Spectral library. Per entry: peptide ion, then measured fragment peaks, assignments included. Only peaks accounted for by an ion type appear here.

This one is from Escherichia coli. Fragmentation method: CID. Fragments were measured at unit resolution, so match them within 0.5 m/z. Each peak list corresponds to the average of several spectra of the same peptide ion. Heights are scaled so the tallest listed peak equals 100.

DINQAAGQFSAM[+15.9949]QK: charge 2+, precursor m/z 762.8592
422.20	8	y(3)
471.30	4	b(4)
493.20	11	y(4)
525.30	9	b(5)-NH3
542.20	19	b(5)
543.30	3	b(5)+i
580.30	28	y(5)
581.30	7	y(5)+i
591.90	3	y(11)²⁺
595.40	4	b(6)-H2O
596.30	9	b(6)-NH3
613.30	19	b(6)
614.30	4	b(6)+i
648.90	23	y(12)²⁺
653.40	4	b(7)-NH3
670.40	3	b(7)
727.30	46	y(6)
728.30	11	y(6)+i
781.30	5	b(8)-NH3
798.30	11	b(8)
799.30	4	b(8)+i
855.50	12	y(7)
856.50	5	y(7)+i
894.40	4	y(8)-H2O
895.30	8	y(8)-NH3
912.40	100	y(8)
913.50	32	y(8)+i
927.50	3	b(9)-H2O
928.50	8	b(9)-NH3
945.40	17	b(9)
946.40	8	b(9)+i
966.40	5	y(9)-NH3
983.50	67	y(9)
984.40	21	y(9)+i
1032.50	6	b(10)
1033.50	3	b(10)+i
1037.50	3	y(10)-NH3
1054.50	28	y(10)
1055.40	10	y(10)+i
1086.50	5	b(11)-NH3
1103.50	7	b(11)
1104.50	4	b(11)+i
1250.50	5	b(12)
1251.50	4	b(12)+i
Chance of being right: 0.99

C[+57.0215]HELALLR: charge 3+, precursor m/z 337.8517
175.20	5	y(1)
201.20	20	y(3)²⁺
236.70	8	y(4)²⁺
270.70	11	b(4)²⁺
288.30	72	y(2)
306.30	42	b(5)²⁺
348.80	20	y(6)-H2O²⁺
362.90	12	b(6)²⁺
401.40	100	y(3)
402.30	26	y(3)+i
427.20	9	b(3)
472.30	29	y(4)
473.40	6	y(4)+i
540.20	47	b(4)
541.20	12	b(4)+i
611.30	38	b(5)
612.30	10	b(5)+i
724.40	3	b(6)
Chance of being right: 0.99

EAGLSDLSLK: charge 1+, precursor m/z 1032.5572
555.20	69	b(6)-H2O
773.30	29	b(8)
832.40	100	y(8)
Chance of being right: 0.99

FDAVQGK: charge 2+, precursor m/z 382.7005
204.20	8	y(2)
235.10	18	a(2)
263.10	51	b(2)
332.20	15	y(3)
373.50	63	p-H2O²⁺
431.20	16	y(4)
432.30	5	y(4)+i
433.10	6	b(4)
502.20	100	y(5)
503.30	25	y(5)+i
561.30	3	b(5)
617.20	16	y(6)
Chance of being right: 0.99